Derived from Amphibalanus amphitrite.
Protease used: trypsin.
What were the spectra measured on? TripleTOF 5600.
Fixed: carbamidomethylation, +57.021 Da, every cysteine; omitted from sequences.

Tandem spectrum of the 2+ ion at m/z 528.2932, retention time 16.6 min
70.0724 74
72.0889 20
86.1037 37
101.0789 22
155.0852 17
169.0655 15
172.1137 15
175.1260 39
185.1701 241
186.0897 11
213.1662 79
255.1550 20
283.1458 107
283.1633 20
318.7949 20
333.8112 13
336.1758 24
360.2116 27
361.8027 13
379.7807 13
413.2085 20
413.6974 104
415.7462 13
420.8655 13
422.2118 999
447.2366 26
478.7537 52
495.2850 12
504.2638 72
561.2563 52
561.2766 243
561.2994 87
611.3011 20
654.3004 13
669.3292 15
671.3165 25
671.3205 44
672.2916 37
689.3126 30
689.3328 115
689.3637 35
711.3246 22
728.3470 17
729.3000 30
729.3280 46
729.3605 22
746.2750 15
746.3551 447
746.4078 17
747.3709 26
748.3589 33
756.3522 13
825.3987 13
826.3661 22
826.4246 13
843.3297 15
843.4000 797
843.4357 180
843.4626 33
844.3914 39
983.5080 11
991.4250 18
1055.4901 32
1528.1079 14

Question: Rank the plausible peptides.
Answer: VLPGQGGSGQR
Confidence in the match: very strong

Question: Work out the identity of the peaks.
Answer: y1+ at 175.1260; y3+ at 360.2116; y4+ at 447.2366; y5+ at 504.2638; y6+ at 561.2766; y7+ at 689.3328; y8+ at 746.3551; y9+ at 843.4000; y9++ at 422.2118; y10++ at 478.7537; b2+ at 213.1662; b5+ at 495.2850; y7-H2O+ at 671.3205; y7-NH3+ at 672.2916; y7-H2O++ at 336.1758; y8-H2O+ at 728.3470; y8-NH3+ at 729.3280; y9-H2O+ at 825.3987; y9-NH3+ at 826.3661; y9-H2O++ at 413.2085; y9-NH3++ at 413.6974; a2+ at 185.1701; internal PG at 155.0852; internal GQ at 186.0897; internal PGQ at 283.1458; y8+ isotope at 747.3709; y9+ isotope at 844.3914

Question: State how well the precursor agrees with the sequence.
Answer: The theoretical value, m/z 528.2833, yields a relative error of +18.8 ppm.

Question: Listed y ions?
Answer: y1, y3, y4, y5, y6, y7, y8, y9 and y10.